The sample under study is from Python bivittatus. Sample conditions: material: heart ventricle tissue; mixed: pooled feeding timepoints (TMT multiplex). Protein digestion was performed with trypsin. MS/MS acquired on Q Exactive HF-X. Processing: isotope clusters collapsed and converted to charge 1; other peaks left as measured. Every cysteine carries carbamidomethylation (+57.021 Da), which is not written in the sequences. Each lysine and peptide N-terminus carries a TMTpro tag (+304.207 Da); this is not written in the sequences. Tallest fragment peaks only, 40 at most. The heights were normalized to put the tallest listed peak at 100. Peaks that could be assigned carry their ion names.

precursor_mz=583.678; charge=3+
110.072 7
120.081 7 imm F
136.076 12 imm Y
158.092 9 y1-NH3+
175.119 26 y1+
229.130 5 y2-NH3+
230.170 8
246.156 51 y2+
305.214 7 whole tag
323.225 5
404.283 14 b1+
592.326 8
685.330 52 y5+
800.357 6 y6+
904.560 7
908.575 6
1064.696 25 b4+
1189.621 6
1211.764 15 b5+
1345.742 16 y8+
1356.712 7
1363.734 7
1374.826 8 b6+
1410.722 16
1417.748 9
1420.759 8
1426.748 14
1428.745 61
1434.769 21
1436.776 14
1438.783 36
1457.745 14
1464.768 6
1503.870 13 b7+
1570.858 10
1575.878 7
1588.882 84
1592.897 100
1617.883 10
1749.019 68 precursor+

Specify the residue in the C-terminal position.
R, that is, arginine.

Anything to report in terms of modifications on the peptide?
No.

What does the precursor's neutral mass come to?
1748.012 Da. Working: subtract the proton mass 1.00728 from the m/z, then multiply by 3.

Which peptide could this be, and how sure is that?
1. VLKDFYEAR (99%)